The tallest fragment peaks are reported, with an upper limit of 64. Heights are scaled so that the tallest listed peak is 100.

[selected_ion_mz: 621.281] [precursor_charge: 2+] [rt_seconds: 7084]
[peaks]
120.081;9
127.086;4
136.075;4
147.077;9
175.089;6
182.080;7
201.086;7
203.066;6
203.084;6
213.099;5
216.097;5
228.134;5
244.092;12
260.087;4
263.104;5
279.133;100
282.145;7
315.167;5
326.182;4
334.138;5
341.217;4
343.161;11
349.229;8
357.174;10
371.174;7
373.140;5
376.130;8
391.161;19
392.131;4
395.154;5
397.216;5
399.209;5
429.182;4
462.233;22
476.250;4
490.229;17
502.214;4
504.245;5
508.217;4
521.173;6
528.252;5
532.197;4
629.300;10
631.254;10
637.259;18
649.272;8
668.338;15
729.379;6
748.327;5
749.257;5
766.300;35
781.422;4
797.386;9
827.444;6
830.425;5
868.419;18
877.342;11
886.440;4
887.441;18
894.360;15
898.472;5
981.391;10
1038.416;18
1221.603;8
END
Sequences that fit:
* AMMESVVSQPY (99%)
PTMs: none
Chemical formula: C53H84N12O18S2
Theoretical neutral mass: 1240.5468 Da
Matched intensity: 25%
Cleavages seen: 5 of 10
Residues the ladder does not order: A1-M2, M3-V6, S8-Q9
Ions assigned: 182.080 y1 +Y, 279.133 y2 +P, 203.084 b2 +AM, 649.272 b6, 748.327 b7 +V, 532.197 b5-H2O, 631.254 b6-H2O, 175.089 a2, 315.167 internal-VSQ, 392.131 internal-MME, 136.075 imm Y

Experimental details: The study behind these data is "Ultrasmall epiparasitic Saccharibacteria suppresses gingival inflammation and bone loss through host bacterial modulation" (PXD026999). Sample organism: Schaalia odontolytica. Recorded for this sample: material: cell wall; medium: brain heart infusion (BHI) broth; time: 24 h growth; extract: mutanolysin-released cell wall proteins. Digest: trypsin. The measurements were made on Orbitrap Fusion.